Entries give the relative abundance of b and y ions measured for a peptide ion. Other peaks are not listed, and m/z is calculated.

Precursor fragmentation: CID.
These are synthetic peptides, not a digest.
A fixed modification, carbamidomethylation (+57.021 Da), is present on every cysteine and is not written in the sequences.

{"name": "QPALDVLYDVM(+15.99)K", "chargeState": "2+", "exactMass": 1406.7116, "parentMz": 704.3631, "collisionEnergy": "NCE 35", "peak_list": [[226.119,0.009,"b(2)"],[294.148,0.057,"y(2)"],[297.156,0.003,"b(3)"],[392.699,0.026,"y(6) 2+"],[393.217,0.148,"y(3)"],[410.240,0.013,"b(4)"],[442.233,0.012,"y(7) 2+"],[499.747,0.011,"y(8) 2+"],[508.244,1.000,"y(4)"],[525.267,0.012,"b(5)"],[556.289,0.053,"y(9) 2+"],[591.807,0.051,"y(10) 2+"],[624.335,0.047,"b(6)"],[640.334,0.080,"y(11) 2+"],[671.307,0.702,"y(5)"],[737.419,0.036,"b(7)"],[784.391,0.720,"y(6)"],[883.459,0.550,"y(7)"],[900.483,0.029,"b(8)"],[998.486,0.402,"y(8)"],[1015.509,0.027,"b(9)"],[1111.570,0.036,"y(9)"],[1114.578,0.013,"b(10)"],[1182.608,0.029,"y(10)"],[1261.613,0.064,"b(11)"],[1279.660,0.038,"y(11)"]]}

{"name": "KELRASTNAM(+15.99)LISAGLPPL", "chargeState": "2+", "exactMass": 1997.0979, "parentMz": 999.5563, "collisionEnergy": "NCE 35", "peak_list": [[326.207,0.464,"y(3)"],[371.229,0.008,"b(3)"],[439.292,0.007,"y(4)"],[486.267,0.007,"b(9) 2+"],[496.313,0.008,"y(5)"],[527.330,0.014,"b(4)"],[567.350,0.015,"y(6)"],[598.367,0.020,"b(5)"],[616.327,0.028,"b(11) 2+"],[654.382,0.022,"y(7)"],[672.869,0.022,"b(12) 2+"],[685.399,0.032,"b(6)"],[716.385,0.017,"b(13) 2+"],[751.903,0.027,"b(14) 2+"],[767.466,0.028,"y(8)"],[780.414,0.133,"b(15) 2+"],[786.447,0.023,"b(7)"],[814.445,0.036,"y(16) 2+"],[836.956,0.511,"b(16) 2+"],[880.550,0.017,"y(9)"],[885.483,0.208,"b(17) 2+"],[900.490,0.092,"b(8)"],[934.009,0.298,"b(18) 2+"],[935.509,0.094,"y(18) 2+"],[971.527,0.083,"b(9)"],[1027.586,0.009,"y(10)"],[1098.623,0.009,"y(11)"],[1118.562,0.030,"b(10)"],[1212.666,0.008,"y(12)"],[1231.646,0.053,"b(11)"],[1313.713,0.023,"y(13)"],[1344.730,0.213,"b(12)"],[1400.745,0.014,"y(14)"],[1431.762,0.029,"b(13)"],[1471.782,0.006,"y(15)"],[1502.800,0.067,"b(14)"],[1559.821,0.024,"b(15)"],[1627.884,0.003,"y(16)"],[1672.905,1.000,"b(16)"],[1740.968,0.010,"y(17)"],[1769.958,0.003,"b(17)"],[1870.010,0.011,"y(18)"]]}

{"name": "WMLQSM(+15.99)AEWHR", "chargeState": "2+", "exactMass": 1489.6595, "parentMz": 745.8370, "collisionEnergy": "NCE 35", "peak_list": [[312.178,0.316,"y(2)"],[318.127,0.254,"b(2)"],[423.190,0.021,"y(6) 2+"],[431.211,0.179,"b(3)"],[466.706,0.108,"y(7) 2+"],[498.257,0.702,"y(3)"],[559.270,0.135,"b(4)"],[587.277,1.000,"y(9) 2+"],[627.300,0.366,"y(4)"],[646.302,0.315,"b(5)"],[652.797,0.653,"y(10) 2+"],[658.781,0.135,"b(10) 2+"],[698.337,0.585,"y(5)"],[793.337,0.045,"b(6)"],[845.372,0.271,"y(6)"],[864.374,0.064,"b(7)"],[932.404,0.917,"y(7)"],[993.417,0.126,"b(8)"],[1060.463,0.569,"y(8)"],[1173.547,0.562,"y(9)"],[1179.496,0.178,"b(9)"],[1304.587,0.017,"y(10)"],[1316.555,0.260,"b(10)"]]}

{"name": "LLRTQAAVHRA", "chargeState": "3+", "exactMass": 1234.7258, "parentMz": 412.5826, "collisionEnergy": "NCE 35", "peak_list": [[192.111,0.128,"y(3) 2+"],[192.142,0.128,"b(3) 2+"],[227.175,0.030,"b(2)"],[241.645,0.196,"y(4) 2+"],[242.666,0.011,"b(4) 2+"],[246.156,0.064,"y(2)"],[277.164,0.139,"y(5) 2+"],[306.695,0.078,"b(5) 2+"],[312.682,0.120,"y(6) 2+"],[342.214,0.220,"b(6) 2+"],[377.732,0.209,"b(7) 2+"],[383.215,1.000,"y(3)"],[383.277,1.000,"b(3)"],[427.236,0.055,"y(8) 2+"],[427.266,0.055,"b(8) 2+"],[482.283,0.876,"y(4)"],[484.324,0.031,"b(4)"],[495.796,0.059,"b(9) 2+"],[505.286,0.411,"y(9) 2+"],[553.320,0.419,"y(5)"],[561.828,0.333,"y(10) 2+"],[573.846,0.046,"b(10) 2+"],[612.383,0.112,"b(5)"],[624.358,0.177,"y(6)"],[683.420,0.199,"b(6)"],[752.416,0.002,"y(7)"],[754.457,0.246,"b(7)"],[853.464,0.043,"y(8)"],[853.525,0.043,"b(8)"]]}

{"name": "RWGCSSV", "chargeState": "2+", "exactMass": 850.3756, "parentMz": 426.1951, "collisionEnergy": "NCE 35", "peak_list": [[205.118,0.221,"y(2)"],[280.624,0.018,"b(4) 2+"],[292.150,0.145,"y(3)"],[324.140,0.013,"b(5) 2+"],[343.188,0.117,"b(2)"],[367.656,0.253,"b(6) 2+"],[400.209,0.050,"b(3)"],[452.181,0.028,"y(4)"],[509.202,0.076,"y(5)"],[560.240,0.247,"b(4)"],[647.272,0.399,"b(5)"],[695.282,0.002,"y(6)"],[734.304,1.000,"b(6)"]]}

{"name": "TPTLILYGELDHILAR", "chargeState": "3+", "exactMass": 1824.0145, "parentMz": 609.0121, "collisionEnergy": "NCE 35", "peak_list": [[175.119,0.004,"y(1)"],[199.108,0.083,"b(2)"],[246.156,0.017,"y(2)"],[300.155,0.031,"b(3)"],[305.195,0.060,"y(5) 2+"],[359.240,0.062,"y(3)"],[362.709,0.017,"y(6) 2+"],[413.239,0.098,"b(4)"],[419.251,0.051,"y(7) 2+"],[472.324,0.081,"y(4)"],[483.772,0.032,"y(8) 2+"],[512.283,0.171,"y(9) 2+"],[526.324,0.106,"b(5)"],[593.814,0.658,"y(10) 2+"],[609.383,0.002,"y(5)"],[639.408,0.059,"b(6)"],[650.356,1.000,"y(11) 2+"],[724.410,0.063,"y(6)"],[790.440,0.005,"b(14) 2+"],[802.471,0.033,"b(7)"],[825.959,0.003,"b(15) 2+"],[837.494,0.032,"y(7)"],[859.492,0.006,"b(8)"],[966.537,0.011,"y(8)"],[988.535,0.018,"b(9)"],[1023.558,0.049,"y(9)"],[1101.619,0.004,"b(10)"],[1186.621,0.027,"y(10)"],[1216.646,0.009,"b(11)"],[1299.706,0.005,"y(11)"],[1412.790,0.002,"y(12)"],[1466.789,0.001,"b(13)"]]}

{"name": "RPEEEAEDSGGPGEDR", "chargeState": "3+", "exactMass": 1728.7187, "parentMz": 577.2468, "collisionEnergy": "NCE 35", "peak_list": [[175.119,0.098,"y(1)"],[210.098,0.019,"y(3) 2+"],[254.161,0.047,"b(2)"],[287.135,0.375,"y(5) 2+"],[290.146,0.294,"y(2)"],[315.646,0.219,"y(6) 2+"],[344.156,0.137,"y(7) 2+"],[356.667,0.208,"b(6) 2+"],[383.204,0.088,"b(3)"],[387.672,0.205,"y(8) 2+"],[419.188,0.241,"y(3)"],[421.188,0.241,"b(7) 2+"],[445.186,0.193,"y(9) 2+"],[476.210,0.454,"y(4)"],[478.701,0.317,"b(8) 2+"],[509.707,0.089,"y(10) 2+"],[512.246,0.129,"b(4)"],[522.217,0.690,"b(9) 2+"],[545.226,0.232,"y(11) 2+"],[550.728,1.000,"b(10) 2+"],[573.263,0.163,"y(5)"],[627.765,0.034,"b(12) 2+"],[630.284,0.696,"y(6)"],[641.289,0.126,"b(5)"],[656.276,0.143,"b(13) 2+"],[674.268,0.028,"y(13) 2+"],[687.306,0.427,"y(7)"],[712.326,0.206,"b(6)"],[720.797,0.430,"b(14) 2+"],[738.790,0.023,"y(14) 2+"],[774.338,0.174,"y(8)"],[787.316,0.156,"y(15) 2+"],[841.369,0.599,"b(7)"],[889.365,0.134,"y(9)"],[956.396,0.161,"b(8)"],[1018.407,0.026,"y(10)"],[1043.428,0.093,"b(9)"],[1100.449,0.091,"b(10)"],[1157.471,0.127,"b(11)"]]}

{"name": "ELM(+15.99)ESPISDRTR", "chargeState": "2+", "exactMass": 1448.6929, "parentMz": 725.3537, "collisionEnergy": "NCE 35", "peak_list": [[243.134,0.003,"b(2)"],[276.167,0.119,"y(2)"],[374.209,0.005,"y(6) 2+"],[390.169,0.055,"b(3)"],[422.735,0.089,"y(7) 2+"],[432.268,0.827,"y(3)"],[466.251,1.000,"y(8) 2+"],[519.212,0.014,"b(4)"],[530.773,0.139,"y(9) 2+"],[547.295,0.043,"y(4)"],[604.290,0.111,"y(10) 2+"],[606.244,0.060,"b(5)"],[634.327,0.072,"y(5)"],[638.298,0.013,"b(11) 2+"],[660.832,0.769,"y(11) 2+"],[703.297,0.112,"b(6)"],[747.411,0.011,"y(6)"],[816.381,0.068,"b(7)"],[844.464,0.108,"y(7)"],[903.413,0.009,"b(8)"],[931.496,0.117,"y(8)"],[1018.440,0.114,"b(9)"],[1060.538,0.015,"y(9)"],[1174.541,0.044,"b(10)"],[1207.574,0.004,"y(10)"],[1275.589,0.062,"b(11)"],[1320.658,0.002,"y(11)"]]}

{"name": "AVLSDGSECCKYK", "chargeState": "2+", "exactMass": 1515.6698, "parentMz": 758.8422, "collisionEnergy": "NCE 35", "peak_list": [[284.197,0.042,"b(3)"],[310.176,0.061,"y(2)"],[371.229,0.018,"b(4)"],[438.271,0.026,"y(3)"],[444.191,0.014,"y(6) 2+"],[486.256,0.050,"b(5)"],[487.707,0.015,"y(7) 2+"],[516.218,0.139,"y(8) 2+"],[543.277,0.012,"b(6)"],[573.731,0.058,"y(9) 2+"],[598.302,0.042,"y(4)"],[604.258,0.004,"b(11) 2+"],[617.247,0.400,"y(10) 2+"],[630.309,0.022,"b(7)"],[673.789,1.000,"y(11) 2+"],[685.789,0.006,"b(12) 2+"],[723.324,0.120,"y(12) 2+"],[887.375,0.079,"y(6)"],[919.383,0.009,"b(9)"],[974.407,0.079,"y(7)"],[1031.428,0.507,"y(8)"],[1079.413,0.016,"b(10)"],[1146.455,0.185,"y(9)"],[1207.508,0.050,"b(11)"],[1233.487,0.266,"y(10)"],[1346.572,0.086,"y(11)"],[1370.572,0.069,"b(12)"],[1445.640,0.001,"y(12)"]]}

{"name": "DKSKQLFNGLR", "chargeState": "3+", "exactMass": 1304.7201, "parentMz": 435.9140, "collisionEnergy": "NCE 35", "peak_list": [[166.084,0.005,"b(3) 2+"],[173.116,0.001,"y(3) 2+"],[175.119,0.105,"y(1)"],[230.132,0.019,"b(4) 2+"],[230.137,0.019,"y(4) 2+"],[244.129,0.082,"b(2)"],[288.203,0.066,"y(2)"],[294.161,0.016,"b(5) 2+"],[303.672,0.064,"y(5) 2+"],[331.161,0.034,"b(3)"],[345.224,0.258,"y(3)"],[350.703,0.066,"b(6) 2+"],[360.214,0.041,"y(6) 2+"],[424.237,0.492,"b(7) 2+"],[424.243,0.492,"y(7) 2+"],[459.256,0.694,"b(4)"],[459.267,0.694,"y(4)"],[481.259,0.039,"b(8) 2+"],[488.290,0.091,"y(8) 2+"],[509.769,0.037,"b(9) 2+"],[531.806,1.000,"y(9) 2+"],[566.311,0.024,"b(10) 2+"],[587.315,0.039,"b(5)"],[595.854,0.039,"y(10) 2+"],[606.336,0.323,"y(5)"],[700.399,0.028,"b(6)"],[719.420,0.129,"y(6)"],[847.467,0.087,"b(7)"],[847.478,0.087,"y(7)"],[1018.532,0.001,"b(9)"]]}

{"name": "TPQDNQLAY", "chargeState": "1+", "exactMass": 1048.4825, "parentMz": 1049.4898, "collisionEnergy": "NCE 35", "peak_list": [[327.166,0.018,"b(3)"],[366.202,0.001,"y(3)"],[442.193,0.094,"b(4)"],[494.261,0.037,"y(4)"],[556.236,0.123,"b(5)"],[608.304,0.064,"y(5)"],[684.295,0.388,"b(6)"],[723.331,0.022,"y(6)"],[797.379,0.469,"b(7)"],[851.389,1.000,"y(7)"],[868.416,0.658,"b(8)"],[948.442,0.091,"y(8)"]]}

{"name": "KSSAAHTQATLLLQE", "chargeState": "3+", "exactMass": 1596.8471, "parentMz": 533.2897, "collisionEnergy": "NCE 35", "peak_list": [[148.060,0.001,"y(1)"],[152.087,0.001,"b(3) 2+"],[216.134,0.003,"b(2)"],[223.124,0.005,"b(5) 2+"],[276.119,0.057,"y(2)"],[303.166,0.006,"b(3)"],[342.177,0.009,"b(7) 2+"],[374.203,0.005,"b(4)"],[389.203,0.032,"y(3)"],[406.206,0.019,"b(8) 2+"],[441.725,0.332,"b(9) 2+"],[445.241,0.034,"b(5)"],[492.249,0.012,"b(10) 2+"],[502.287,0.021,"y(4)"],[548.791,0.034,"b(11) 2+"],[577.314,0.004,"y(10) 2+"],[582.299,0.008,"b(6)"],[605.333,0.505,"b(12) 2+"],[615.371,0.003,"y(5)"],[648.351,0.020,"y(12) 2+"],[661.875,0.855,"b(13) 2+"],[683.347,0.006,"b(7)"],[691.867,0.008,"y(13) 2+"],[716.419,0.036,"y(6)"],[725.904,1.000,"b(14) 2+"],[735.383,0.049,"y(14) 2+"],[787.456,0.005,"y(7)"],[811.406,0.002,"b(8)"],[882.443,0.002,"b(9)"],[915.515,0.002,"y(8)"],[1016.562,0.001,"y(9)"],[1096.575,0.001,"b(11)"],[1209.659,0.001,"b(12)"],[1322.743,0.001,"b(13)"]]}

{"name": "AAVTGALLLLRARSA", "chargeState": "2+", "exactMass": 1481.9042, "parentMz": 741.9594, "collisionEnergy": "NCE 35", "peak_list": [[242.150,0.038,"b(3)"],[333.188,0.039,"y(3)"],[343.198,0.068,"b(4)"],[393.751,0.024,"y(7) 2+"],[400.219,0.026,"b(5)"],[404.225,0.104,"y(4)"],[450.293,0.034,"y(8) 2+"],[471.256,0.071,"b(6)"],[506.835,0.040,"y(9) 2+"],[540.350,0.047,"b(11) 2+"],[542.353,0.071,"y(10) 2+"],[560.326,0.051,"y(5)"],[570.864,0.089,"y(11) 2+"],[575.869,0.037,"b(12) 2+"],[584.340,0.085,"b(7)"],[621.388,0.134,"y(12) 2+"],[653.919,0.572,"b(13) 2+"],[670.922,0.159,"y(13) 2+"],[673.410,0.107,"y(6)"],[697.424,0.386,"b(8)"],[697.436,0.386,"b(14) 2+"],[706.441,1.000,"y(14) 2+"],[786.494,0.065,"y(7)"],[810.508,0.068,"b(9)"],[899.578,0.067,"y(8)"],[923.592,0.041,"b(10)"],[1012.663,0.048,"y(9)"],[1079.693,0.113,"b(11)"],[1083.700,0.014,"y(10)"],[1140.721,0.061,"y(11)"],[1150.731,0.045,"b(12)"],[1241.769,0.044,"y(12)"],[1306.832,0.005,"b(13)"],[1340.837,0.006,"y(13)"],[1393.864,0.001,"b(14)"]]}